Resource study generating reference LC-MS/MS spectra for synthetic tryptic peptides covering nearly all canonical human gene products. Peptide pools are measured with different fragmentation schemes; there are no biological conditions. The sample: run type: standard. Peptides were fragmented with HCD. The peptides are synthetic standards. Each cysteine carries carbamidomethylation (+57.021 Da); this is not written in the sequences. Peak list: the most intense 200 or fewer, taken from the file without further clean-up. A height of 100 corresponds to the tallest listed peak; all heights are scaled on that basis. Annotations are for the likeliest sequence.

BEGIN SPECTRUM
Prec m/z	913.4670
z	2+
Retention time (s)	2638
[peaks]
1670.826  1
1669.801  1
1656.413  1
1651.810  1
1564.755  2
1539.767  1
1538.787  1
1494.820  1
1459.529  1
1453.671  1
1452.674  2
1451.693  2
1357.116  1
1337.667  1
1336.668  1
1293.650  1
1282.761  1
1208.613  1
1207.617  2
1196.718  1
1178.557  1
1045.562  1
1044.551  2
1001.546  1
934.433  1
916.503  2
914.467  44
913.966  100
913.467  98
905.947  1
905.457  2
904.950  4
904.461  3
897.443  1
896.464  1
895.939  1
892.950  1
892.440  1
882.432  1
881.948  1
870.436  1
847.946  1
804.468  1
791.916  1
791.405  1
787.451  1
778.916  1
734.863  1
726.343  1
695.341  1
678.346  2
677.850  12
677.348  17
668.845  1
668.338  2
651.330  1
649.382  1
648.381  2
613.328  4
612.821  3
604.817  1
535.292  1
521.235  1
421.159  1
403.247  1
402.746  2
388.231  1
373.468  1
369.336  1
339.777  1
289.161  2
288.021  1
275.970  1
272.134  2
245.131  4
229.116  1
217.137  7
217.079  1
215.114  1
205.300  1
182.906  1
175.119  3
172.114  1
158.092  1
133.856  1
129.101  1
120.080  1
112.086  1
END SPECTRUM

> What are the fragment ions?
y1 +R	175.119
y3 +GG	289.161
y4 +V	388.231
y5 +F	535.292
y6 +L	648.381
y7(2+) +R	402.746
y10(2+) +YQE	612.821
y11(2+) +E	677.348
y12(2+) +D	734.863
y13(2+) +L	791.405
y14(2+) +L	847.946
b2 +ML	245.131
b9	1178.557
b14	1651.810
y1-NH3	158.092
y2-NH3	215.114
y3-NH3	272.134
y7-NH3	787.451
y8-NH3	916.503
y9-NH3	1044.551
y10-NH3	1207.617
y11-NH3	1336.668
y11-H2O(2+)	668.338
y12-NH3	1451.693
y12-NH3(2+)	726.343
y13-NH3	1564.755
a2	217.137
prec-H2O(2+)	904.461
prec-NH3(2+)	904.950
prec(2+)	913.467
internal LD	229.116
imm R-NH3	112.086
imm F	120.080
y7(2+)+i	403.247
y10(2+)+i	613.328
y6+i	649.382
y11-H2O(2+)+i	668.845
y11(2+)+i	677.850
y11(2+)+2i	678.346
prec-NH3(2+)+i	905.457
prec(2+)+i	913.966
prec(2+)+2i	914.467
y9-NH3+i	1045.562
y10-NH3+i	1208.613
y11-NH3+i	1337.667

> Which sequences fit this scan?
MLLDEYQERLFVGGR [0.99]

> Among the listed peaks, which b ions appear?
b2, b9 and b14.

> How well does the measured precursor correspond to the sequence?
+0.1 ppm, based on a calculated m/z of 913.4669.

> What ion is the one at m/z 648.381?
At m/z 648.381 the ion is y6, which denotes the last 6 residues (LFVGGR), charge 1+.